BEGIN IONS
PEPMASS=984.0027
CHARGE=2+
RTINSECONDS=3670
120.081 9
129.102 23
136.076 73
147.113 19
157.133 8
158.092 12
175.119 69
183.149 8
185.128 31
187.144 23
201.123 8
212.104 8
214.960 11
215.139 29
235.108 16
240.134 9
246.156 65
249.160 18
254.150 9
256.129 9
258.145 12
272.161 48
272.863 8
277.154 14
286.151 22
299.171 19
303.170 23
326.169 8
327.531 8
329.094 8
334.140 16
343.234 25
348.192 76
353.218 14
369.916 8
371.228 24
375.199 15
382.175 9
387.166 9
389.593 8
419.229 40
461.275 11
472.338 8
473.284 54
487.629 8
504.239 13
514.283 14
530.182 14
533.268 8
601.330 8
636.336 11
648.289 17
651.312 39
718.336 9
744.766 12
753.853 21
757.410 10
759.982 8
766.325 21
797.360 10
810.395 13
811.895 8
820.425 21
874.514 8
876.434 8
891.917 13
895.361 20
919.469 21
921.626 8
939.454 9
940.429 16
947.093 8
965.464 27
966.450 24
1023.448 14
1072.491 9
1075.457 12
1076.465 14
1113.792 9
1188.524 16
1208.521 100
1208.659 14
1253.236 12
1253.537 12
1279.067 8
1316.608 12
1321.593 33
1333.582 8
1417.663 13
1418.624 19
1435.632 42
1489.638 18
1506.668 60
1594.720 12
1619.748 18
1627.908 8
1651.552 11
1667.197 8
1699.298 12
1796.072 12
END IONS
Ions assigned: y1 175.119, y2 246.156, y3 375.199, y4 504.239, y5 651.312, y6 766.325, y12 2+ 718.336, y13 2+ 753.853, y14 2+ 810.395, b2 185.128, b3 348.192, b4 461.275, b11 2+ 601.330, y1-NH3 158.092, y12-H2O 1417.663, a2 157.133, internal LAN 299.171, internal AYLA 419.229, imm F 120.081, imm Y 136.076
Interpretation: IAYLANIGQKEDFEEAR (0.99)
Chemical formula: C87H135N23O29
Precursor mass error: +5.7 ppm
Explained intensity: 30%
Protein match: Argininosuccinate synthase (ASS1, P00966)
Species: Homo sapiens
Neutral mass: 1965.991 Da

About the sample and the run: The sample comes from Homo sapiens. Sample conditions: clinical group: histologically normal; time: fetal; material: liver; extract: basic reversed-phase peptide fractionation; method: basic reversed-phase fractionation, LTQ Orbitrap Elite; fraction: 32. Fragmentation by HCD.